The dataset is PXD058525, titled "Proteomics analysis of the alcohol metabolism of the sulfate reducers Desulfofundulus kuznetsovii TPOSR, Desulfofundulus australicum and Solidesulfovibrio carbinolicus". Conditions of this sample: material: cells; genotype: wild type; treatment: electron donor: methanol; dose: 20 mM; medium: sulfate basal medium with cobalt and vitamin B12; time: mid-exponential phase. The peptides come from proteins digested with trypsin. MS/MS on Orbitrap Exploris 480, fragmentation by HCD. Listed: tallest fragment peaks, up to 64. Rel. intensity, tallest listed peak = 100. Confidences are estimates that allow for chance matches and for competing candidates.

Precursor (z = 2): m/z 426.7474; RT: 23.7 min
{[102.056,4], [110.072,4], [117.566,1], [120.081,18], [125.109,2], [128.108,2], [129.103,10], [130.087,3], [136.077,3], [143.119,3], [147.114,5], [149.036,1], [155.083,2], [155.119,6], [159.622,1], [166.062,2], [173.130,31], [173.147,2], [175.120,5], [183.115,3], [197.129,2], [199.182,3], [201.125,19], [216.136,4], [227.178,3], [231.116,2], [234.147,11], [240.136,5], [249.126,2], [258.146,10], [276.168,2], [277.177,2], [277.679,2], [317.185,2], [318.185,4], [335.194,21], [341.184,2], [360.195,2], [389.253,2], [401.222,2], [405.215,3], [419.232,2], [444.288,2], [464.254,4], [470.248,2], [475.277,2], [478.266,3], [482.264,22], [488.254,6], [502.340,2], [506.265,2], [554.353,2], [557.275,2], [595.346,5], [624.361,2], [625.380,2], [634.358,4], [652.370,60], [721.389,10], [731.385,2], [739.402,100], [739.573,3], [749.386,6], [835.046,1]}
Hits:
#1 LSGLFTSK, probability 99%
Formula: C39H65N9O12; Calculated monoisotopic mass: 851.4753 Da; Intensity explained: 80%; Cleavages seen: 7 of 7; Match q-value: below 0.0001; Protein match: DNA-directed RNA polymerase subunit beta (rpoB, A0A4P6HLU9); Measured neutral mass: 851.480 Da; Residues whose order the peaks leave open: none
Marked peaks:
120.081: immonium F
129.103: y1-H2O
130.087: y1-NH3
147.114: y1
173.130: a2
183.115: b2-H2O
201.125: b2
216.136: y2-H2O
231.116: int(FT-H2O)
234.147: y2
240.136: b3-H2O
249.126: int(FT)
258.146: b3
317.185: y3-H2O
318.185: int(GLF)
335.194: y3
405.215: int(SGLF)
419.232: int(GLFT)
464.254: y4-H2O
482.264: y4
595.346: y5
634.358: y6-H2O
652.370: y6
721.389: y7-H2O
739.402: y7